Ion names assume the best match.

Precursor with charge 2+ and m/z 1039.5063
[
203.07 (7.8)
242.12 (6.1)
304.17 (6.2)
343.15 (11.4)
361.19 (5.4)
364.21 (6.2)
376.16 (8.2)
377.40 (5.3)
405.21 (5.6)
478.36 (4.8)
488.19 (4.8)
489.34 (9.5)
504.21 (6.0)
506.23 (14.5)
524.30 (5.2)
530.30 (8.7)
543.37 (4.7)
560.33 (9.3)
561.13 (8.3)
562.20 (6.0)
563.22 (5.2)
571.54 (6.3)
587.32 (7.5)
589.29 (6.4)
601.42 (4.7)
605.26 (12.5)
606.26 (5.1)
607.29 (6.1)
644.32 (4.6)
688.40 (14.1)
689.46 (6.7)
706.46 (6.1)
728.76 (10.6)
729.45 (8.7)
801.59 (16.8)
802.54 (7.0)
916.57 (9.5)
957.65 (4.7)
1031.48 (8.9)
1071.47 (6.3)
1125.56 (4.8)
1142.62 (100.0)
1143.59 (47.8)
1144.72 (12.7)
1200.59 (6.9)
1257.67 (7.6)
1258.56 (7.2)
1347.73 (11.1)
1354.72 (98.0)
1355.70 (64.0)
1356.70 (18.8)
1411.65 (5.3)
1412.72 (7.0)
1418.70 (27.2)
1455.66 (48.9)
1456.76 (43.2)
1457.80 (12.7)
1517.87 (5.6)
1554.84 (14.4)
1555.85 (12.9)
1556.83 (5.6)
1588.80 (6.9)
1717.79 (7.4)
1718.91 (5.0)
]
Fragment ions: 1142.62 -> y10, 1354.72 -> y12, 1355.70 -> y12 iso1, 1455.66 -> y13, 1143.59 -> y10 iso1, 1456.76 -> y13 iso1, 801.59 -> y7, 506.23 -> b5-18, 1554.84 -> y14, 688.40 -> y6, 1555.85 -> y14 iso1, 605.26 -> b6-18, 343.15 -> b4-18, 728.76 -> y13^2, 916.57 -> y8, 489.34 -> y4, 560.33 -> y5, 1031.48 -> precursor-17^2, 376.16 -> y3, 203.07 -> b2, 1257.67 -> y11, 1717.79 -> y15, 1258.56 -> y11 iso1, 802.54 -> y7 iso1, 689.46 -> y6 iso1, 706.46 -> b7-18, 242.12 -> b3-18, 361.19 -> b4, 524.30 -> b5, 606.26 -> b6-18 iso1, 1718.91 -> y15 iso1, 1125.56 -> y10-17, 543.37 -> y5-17
Peptide: TTGTYVTPDPEDIQAINSR (near certain)
PTMs: none | Explained intensity: 73% | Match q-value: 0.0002 | Precursor neutral mass: 2076.998 Da

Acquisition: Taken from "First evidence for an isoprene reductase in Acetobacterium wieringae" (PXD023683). Sample conditions: organism: enrichment culture (Acetobacterium wieringae and Comamonas sp.); material: cells; medium: H2/bicarbonate minimal medium; treatment: no isoprene; time: 10 days. Peptides were produced with trypsin as the protease. Instrument and fragmentation method: Orbitrap Fusion Lumos, HCD. The fragment scans are low resolution (about ±0.5 m/z).